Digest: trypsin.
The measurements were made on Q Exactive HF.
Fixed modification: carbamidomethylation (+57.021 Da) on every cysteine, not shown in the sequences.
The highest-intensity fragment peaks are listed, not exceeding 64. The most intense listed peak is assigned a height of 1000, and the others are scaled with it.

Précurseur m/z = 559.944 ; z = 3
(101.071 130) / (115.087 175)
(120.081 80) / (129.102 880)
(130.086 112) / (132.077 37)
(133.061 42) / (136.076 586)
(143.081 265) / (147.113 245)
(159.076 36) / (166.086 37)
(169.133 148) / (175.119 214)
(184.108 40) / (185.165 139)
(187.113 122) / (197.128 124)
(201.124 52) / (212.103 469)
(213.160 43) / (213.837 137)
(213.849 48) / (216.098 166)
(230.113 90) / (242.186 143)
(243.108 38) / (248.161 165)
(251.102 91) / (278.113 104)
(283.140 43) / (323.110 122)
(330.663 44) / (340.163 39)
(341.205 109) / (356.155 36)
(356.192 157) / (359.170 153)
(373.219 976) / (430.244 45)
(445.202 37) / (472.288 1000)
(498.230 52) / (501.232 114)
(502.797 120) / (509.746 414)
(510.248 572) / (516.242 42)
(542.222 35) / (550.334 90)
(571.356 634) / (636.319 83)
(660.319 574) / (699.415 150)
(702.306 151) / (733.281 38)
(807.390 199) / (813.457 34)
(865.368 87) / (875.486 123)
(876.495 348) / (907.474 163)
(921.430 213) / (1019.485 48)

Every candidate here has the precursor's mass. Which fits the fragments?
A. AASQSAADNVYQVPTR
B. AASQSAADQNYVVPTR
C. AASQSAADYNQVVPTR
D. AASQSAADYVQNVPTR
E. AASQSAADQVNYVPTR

Option C, AASQSAADYNQVVPTR.

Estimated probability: 0.99
Annotated peaks:
Imm-Q	101.071
a2	115.087
Imm-Y	136.076
b2	143.081
int(AS)	159.076
int(VP-CO)	169.133
y1	175.119
y3^2	187.113
int(VP)	197.128
b3-H2O	212.103
int(SQ)	216.098
b3	230.113
int(NQ)	243.108
int(YN)	278.113
b4-H2O	340.163
y6-H2O^2	341.205
y3-NH3	356.192
y3	373.219
b5	445.202
y4	472.288
b6-H2O	498.230
b6	516.242
y5	571.356
y6	699.415
b8	702.306
y7	813.457
b9	865.368